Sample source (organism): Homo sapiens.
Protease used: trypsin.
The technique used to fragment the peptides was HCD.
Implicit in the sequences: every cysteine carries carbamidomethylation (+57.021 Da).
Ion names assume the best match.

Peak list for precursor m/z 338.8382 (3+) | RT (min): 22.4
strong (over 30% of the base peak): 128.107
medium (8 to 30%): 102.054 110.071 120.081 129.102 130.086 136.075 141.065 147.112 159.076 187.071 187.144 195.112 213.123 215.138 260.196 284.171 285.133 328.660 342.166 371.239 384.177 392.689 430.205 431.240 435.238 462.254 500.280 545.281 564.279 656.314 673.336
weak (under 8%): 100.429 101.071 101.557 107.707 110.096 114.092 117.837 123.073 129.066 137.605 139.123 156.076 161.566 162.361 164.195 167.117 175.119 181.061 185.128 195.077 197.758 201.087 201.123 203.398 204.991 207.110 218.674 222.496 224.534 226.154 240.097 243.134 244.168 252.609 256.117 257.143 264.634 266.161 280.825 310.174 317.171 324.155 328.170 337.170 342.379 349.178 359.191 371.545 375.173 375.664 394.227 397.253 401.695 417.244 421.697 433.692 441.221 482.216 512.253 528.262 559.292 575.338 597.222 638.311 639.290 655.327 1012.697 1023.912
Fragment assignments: 101.071 [imm. Q], 102.054 [imm. E], 110.071 [imm. H], 120.081 [imm. F], 128.107 [a1], 129.102 [y1-H2O], 130.086 [y1-NH3], 147.112 [y1], 159.076 [int(GE-CO)], 185.128 [a2], 187.071 [int(GE)], 195.112 [b2-H2O], 213.123 [b2], 264.634 [y4-NH3^2], 266.161 [y2-H2O], 284.171 [y2], 285.133 [int(FH)], 324.155 [b3-H2O], 328.660 [y5-NH3^2], 337.170 [y5^2], 342.166 [b3], 392.689 [y6-H2O^2], 401.695 [y6^2], 430.205 [y7^2], 431.240 [y3], 545.281 [y4], 656.314 [y5-NH3], 673.336 [y5]
Potential peptides: {"[Acetyl]-LGEQNFHK": "99%"}
Modifications: acetylation on the N-terminus
Elemental formula: C45H67N13O14
Calculated monoisotopic mass: 1013.4930 Da
Precursor error: -0.3 ppm
Intensity explained: 56%
From protein: Collagen alpha-2(VI) chain (COL6A2, P12110)
Location: 844-851
Taxon: Homo sapiens